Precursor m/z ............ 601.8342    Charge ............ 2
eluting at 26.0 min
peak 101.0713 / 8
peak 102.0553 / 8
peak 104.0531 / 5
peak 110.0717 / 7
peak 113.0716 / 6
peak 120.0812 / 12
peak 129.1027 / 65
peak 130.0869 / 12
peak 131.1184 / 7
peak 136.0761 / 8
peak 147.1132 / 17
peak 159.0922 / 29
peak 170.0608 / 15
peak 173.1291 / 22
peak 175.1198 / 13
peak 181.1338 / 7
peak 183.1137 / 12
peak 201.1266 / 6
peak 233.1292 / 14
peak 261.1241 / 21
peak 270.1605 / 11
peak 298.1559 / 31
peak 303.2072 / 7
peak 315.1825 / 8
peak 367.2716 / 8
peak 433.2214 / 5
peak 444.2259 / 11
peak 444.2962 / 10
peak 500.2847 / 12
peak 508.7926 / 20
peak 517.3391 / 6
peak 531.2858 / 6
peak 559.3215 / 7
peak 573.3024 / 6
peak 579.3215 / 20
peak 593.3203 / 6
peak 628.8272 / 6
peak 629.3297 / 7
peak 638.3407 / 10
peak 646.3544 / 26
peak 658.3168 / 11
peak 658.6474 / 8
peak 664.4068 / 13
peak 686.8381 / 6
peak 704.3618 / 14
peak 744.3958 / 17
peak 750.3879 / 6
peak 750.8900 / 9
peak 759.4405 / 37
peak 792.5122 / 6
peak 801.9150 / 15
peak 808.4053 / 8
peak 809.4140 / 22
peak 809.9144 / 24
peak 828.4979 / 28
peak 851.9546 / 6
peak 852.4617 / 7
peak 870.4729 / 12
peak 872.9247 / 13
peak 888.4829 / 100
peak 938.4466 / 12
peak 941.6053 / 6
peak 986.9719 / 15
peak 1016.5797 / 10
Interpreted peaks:
Imm-E 102.06
Imm-W 159.09
y1+ 175.12
b2-NH3+ 298.16
b2+ 315.18
b3+ 444.23
y4+ 444.30
y9-NH3++ 500.28
y9++ 508.79
y5+ 559.32
p-NH3++ 593.32
y6-NH3+ 629.33
y6+ 646.35
y7+ 759.44
y8-H2O+ 870.47
y8+ 888.48
y9+ 1016.58
ID: WKELSDIVGR
Confidence in the match: high, 99%
Alternatives: none
Formula: C54H87N15O16
Monoisotopic mass: 1201.6455 Da
Mass error: +6.9 ppm
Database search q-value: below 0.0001
Protein: Bifunctional ligase/repressor BirA (birA, Q728P6)
Organism: Nitratidesulfovibrio vulgaris
Observed mass: 1201.654 Da
Stretches of unproven order: I7-G9

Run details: The study covers Nitratidesulfovibrio vulgaris str. Hildenborough and Methanococcus maripaludis S2. Sample details: material: whole cells; medium: CCMA medium, anaerobic, 37 °C; time: stationary phase. Enzymatic digestion was performed using trypsin. MS instrument: Orbitrap Exploris 480 | fragmentation: HCD.